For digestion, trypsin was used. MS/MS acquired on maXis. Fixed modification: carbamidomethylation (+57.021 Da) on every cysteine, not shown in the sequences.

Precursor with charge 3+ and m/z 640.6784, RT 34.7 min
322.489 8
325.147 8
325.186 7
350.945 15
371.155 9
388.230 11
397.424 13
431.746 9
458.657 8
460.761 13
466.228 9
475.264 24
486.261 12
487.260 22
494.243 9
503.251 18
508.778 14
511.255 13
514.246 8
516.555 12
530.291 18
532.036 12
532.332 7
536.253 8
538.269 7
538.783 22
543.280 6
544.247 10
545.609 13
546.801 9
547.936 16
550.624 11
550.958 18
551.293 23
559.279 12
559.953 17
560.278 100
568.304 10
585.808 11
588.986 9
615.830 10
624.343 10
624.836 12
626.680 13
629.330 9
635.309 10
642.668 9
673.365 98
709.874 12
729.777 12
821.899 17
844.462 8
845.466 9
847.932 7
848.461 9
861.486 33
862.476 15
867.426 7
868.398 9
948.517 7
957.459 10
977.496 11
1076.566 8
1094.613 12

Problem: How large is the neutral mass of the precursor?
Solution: 1919.013 Da. Working: subtract the proton mass 1.00728 from the m/z, then multiply by 3.

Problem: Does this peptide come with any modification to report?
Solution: Yes, it is modified: carbamylation on K11.

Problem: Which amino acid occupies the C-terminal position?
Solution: Arginine (R)

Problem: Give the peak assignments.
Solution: {"y3 +NVR": 388.23, "y4 +D": 503.25, "y5 +G": 560.28, "y6 +I": 673.37, "y7 +K(carb)": 844.46, "y9 2+ +SQ": 530.29, "b5": 532.33, "b8 +TEV": 861.49, "b9 +S": 948.52, "b10 +Q": 1076.57, "b10 2+": 538.78, "b11 2+ +K(carb)": 624.34, "b11-NH3 2+": 615.83}

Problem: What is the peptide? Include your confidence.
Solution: LLPHATEVSQK(carb)IGDNVR - probable, 90%

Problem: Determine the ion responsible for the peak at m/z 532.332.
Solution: m/z 532.332 = b5; the first 5 residues (LLPHA), charge 1+.